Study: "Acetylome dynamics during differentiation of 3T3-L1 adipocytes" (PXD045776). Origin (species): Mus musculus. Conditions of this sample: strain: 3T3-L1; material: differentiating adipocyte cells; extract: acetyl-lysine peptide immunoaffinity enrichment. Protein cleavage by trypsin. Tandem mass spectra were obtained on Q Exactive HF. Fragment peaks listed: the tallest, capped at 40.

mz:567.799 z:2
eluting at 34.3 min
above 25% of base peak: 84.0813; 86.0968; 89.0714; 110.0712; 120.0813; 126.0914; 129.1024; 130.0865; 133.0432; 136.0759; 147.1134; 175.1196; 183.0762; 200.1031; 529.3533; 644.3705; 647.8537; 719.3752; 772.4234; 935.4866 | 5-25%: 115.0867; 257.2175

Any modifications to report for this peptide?
Yes, report acetylation on K6.

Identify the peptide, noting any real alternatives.
AQYQDK[+42.0106]LAR (prob. 0.99)

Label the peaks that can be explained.
y1 175.1196
y4 529.3533
y5 644.3705
y6 772.4234
y7 935.4866
b2 200.1031
b2-17 183.0762
immonium L/I 86.0968
immonium K(ac)-17 126.0914
immonium Y 136.0759